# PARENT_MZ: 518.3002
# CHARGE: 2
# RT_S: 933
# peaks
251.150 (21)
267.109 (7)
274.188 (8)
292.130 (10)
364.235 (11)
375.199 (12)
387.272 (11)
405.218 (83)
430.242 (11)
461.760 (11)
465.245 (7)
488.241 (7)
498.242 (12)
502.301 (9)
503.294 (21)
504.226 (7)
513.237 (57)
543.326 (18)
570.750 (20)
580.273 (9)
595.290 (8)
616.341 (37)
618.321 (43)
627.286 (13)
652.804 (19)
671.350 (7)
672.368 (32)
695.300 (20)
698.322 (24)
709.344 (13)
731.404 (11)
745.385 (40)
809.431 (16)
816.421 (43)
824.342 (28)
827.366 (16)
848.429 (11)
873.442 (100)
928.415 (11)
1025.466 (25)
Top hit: LLHELGTRP
Assignment confidence: very strong, 99%
Calculated mass: 1034.5873 Da
Cleavages seen: 5 of 8
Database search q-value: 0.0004
From protein: Molybdopterin oxidoreductase, iron-sulfur binding subunit (MXAN_6079, Q1CZF9)
Position in protein: 1028-1036
What each peak is:
- 405.218: y7 2+
- 672.368: y6
- 543.326: y5
- 809.431: y7
- 461.760: y8 2+
- 364.235: b3
- 430.242: y4

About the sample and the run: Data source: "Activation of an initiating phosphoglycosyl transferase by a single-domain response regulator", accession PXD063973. organism=Myxococcus xanthus DK 1622. Sample details: strain: DK1622 background; material: cells. Proteins were cut into peptides with trypsin. The fragmentation method was HCD, and the measurements were made on Orbitrap Exploris 480.